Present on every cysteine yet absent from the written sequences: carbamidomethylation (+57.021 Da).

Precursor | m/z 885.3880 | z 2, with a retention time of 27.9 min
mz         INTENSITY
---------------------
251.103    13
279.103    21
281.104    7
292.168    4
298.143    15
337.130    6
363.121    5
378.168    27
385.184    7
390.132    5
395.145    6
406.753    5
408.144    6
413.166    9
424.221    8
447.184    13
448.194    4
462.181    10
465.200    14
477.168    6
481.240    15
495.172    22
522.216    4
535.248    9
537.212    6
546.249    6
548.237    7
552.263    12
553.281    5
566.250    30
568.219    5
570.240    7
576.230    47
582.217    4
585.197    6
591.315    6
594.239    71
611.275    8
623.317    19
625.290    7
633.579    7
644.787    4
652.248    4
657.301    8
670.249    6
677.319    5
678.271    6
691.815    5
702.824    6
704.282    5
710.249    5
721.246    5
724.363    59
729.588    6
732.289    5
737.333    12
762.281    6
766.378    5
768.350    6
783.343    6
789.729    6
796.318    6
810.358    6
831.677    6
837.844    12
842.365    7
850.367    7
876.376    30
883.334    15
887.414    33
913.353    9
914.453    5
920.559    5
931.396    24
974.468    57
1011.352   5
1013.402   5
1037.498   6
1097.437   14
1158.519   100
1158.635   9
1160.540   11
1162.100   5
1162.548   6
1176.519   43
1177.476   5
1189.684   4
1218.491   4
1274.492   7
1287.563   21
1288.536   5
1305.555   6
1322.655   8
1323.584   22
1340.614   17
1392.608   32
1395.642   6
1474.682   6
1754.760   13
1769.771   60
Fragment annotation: 251.103 a2+, 279.103 b2+, 292.168 y2-H2O+, 378.168 b3+, 424.221 y3+, 447.184 b4-H2O+, 465.200 b4+, 481.240 y4+, 535.248 y5-NH3+, 566.250 a5+, 576.230 b5-H2O+, 582.217 int(EW[+15.9949]SY), 594.239 b5+, 623.317 y6+, 644.787 y11-NH3++, 724.363 y7+, 737.333 y13-H2O++, 796.318 b6+, 876.376 precursor-H2O++, 883.334 b7+, 887.414 y8+, 974.468 y9+, 1158.519 y10-H2O+, 1176.519 y10+, 1218.491 b10+, 1287.563 y11-H2O+, 1288.536 y11-NH3+, 1305.555 y11+, 1392.608 y12+, 1769.771 precursor+
Suggested sequence: YDVSEW[+15.9949]SYTAAGNYK (very likely, 90%)
Precursor error: +1.9 ppm | Matched intensity: 60% | Bond coverage: 11 of 14 | Order not shown by the fragments: Y1-D2, N13-K15

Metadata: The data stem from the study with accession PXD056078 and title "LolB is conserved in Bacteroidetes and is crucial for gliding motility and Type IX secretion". Organism of origin: Flavobacterium johnsoniae. The proteins underwent trypsin digestion. Spectra were acquired on timsTOF Pro.